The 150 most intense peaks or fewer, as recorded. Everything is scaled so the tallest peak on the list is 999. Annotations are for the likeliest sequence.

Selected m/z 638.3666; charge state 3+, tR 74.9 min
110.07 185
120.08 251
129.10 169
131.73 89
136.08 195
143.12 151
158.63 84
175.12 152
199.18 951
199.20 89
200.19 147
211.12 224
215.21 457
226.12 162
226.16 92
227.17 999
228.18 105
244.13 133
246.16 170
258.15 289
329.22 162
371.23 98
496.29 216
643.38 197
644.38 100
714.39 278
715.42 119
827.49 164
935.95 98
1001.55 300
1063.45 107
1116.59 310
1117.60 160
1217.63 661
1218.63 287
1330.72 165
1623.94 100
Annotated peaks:
b2+	227.17
a2+	199.18
y11+	1217.63
y10+	1116.59
y9+	1001.55
SGI internal	258.15
y11+ isotope	1218.63
F immonium	120.08
y4+	496.29
y5+	643.38
H immonium	110.07
y2+	246.16
y12+	1330.72
y7+	827.49
VSG-H2O internal	226.12
y10+ isotope	1117.60
y1+	175.12
VSG internal	244.13
b2+ isotope	228.18
y5+ isotope	644.38
Interpretation: ILVSGIITDSSIAFHIAR
Confidence in the match: 0.99
Elemental formula: C87H145N23O25 | Theoretical neutral mass: 1912.0782 Da | Precursor error: -0.1 ppm | Bond coverage: 10 of 17 | Protein match: Enoyl-[acyl-carrier-protein] reductase [NADH] (inhA, P9WGR1) | Protein positions: 10-27 | Protein's organism: Mycobacterium tuberculosis | Precursor neutral mass: 1912.078 Da

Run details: Taxon: Mycobacterium tuberculosis. Experimental condition: material: cells; medium: Middlebrook 7H9 with OADC; extract: whole-cell lysate, in-gel trypsin digest. The digesting enzyme was trypsin. Tandem mass spectra were obtained on Q Exactive.